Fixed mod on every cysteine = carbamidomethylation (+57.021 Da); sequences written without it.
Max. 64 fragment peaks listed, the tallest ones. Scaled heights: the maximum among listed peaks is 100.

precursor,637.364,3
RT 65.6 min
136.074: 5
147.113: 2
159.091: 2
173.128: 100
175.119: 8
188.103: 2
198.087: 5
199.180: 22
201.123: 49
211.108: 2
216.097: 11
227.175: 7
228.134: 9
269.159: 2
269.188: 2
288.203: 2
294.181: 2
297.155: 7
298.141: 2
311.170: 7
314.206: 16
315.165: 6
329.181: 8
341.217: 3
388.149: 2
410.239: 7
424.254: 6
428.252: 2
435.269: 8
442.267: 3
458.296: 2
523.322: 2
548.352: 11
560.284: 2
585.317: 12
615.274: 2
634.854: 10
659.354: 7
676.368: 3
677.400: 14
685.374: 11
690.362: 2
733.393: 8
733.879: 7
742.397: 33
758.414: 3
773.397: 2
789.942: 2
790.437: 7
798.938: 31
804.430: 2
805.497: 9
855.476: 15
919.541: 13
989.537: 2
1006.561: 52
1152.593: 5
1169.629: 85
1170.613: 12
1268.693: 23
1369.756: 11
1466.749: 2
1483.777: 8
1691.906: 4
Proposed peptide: SLIINTVYSNKEIFLR
Confidence: high, 99%
Formula: C88H144N22O25 | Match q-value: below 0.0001 | Source protein: Histidine kinase/HSP90-like ATPase domain-containing protein (SMACR_04445, A0A8S8ZWW4) | Species: Sordaria macrospora | Cleavage: one end was not made by the enzyme
Assignments:
mz,ion
136.074,Imm-Y
173.128,a2
175.119,y1
188.103,int(NT-CO)
198.087,int(NT-H2O)
199.180,int(LI-CO)
201.123,b2
216.097,int(NT)
227.175,int(LI)
228.134,int(IN)
288.203,y2
297.155,int(NTV-H2O)
311.170,int(INT-H2O)
314.206,b3
315.165,int(NTV)
329.181,int(INT)
341.217,int(IIN)
428.252,int(INTV)
435.269,y3
442.267,int(IINT)
523.322,b5-H2O
548.352,y4
585.317,y9^2
634.854,y10^2
676.368,y11-H2O^2
677.400,y5
685.374,y11^2
733.393,y12-H2O^2
733.879,y12-NH3^2
742.397,y12^2
789.942,y13-H2O^2
790.437,y13-NH3^2
798.938,y13^2
805.497,y6
855.476,y14^2
919.541,y7
989.537,y8-NH3
1006.561,y8
1152.593,y9-NH3
1169.629,y9
1268.693,y10
1369.756,y11
1466.749,y12-NH3
1483.777,y12

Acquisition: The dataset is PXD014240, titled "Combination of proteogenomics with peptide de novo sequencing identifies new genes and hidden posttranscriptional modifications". This one is from Sordaria macrospora. Digest: trypsin.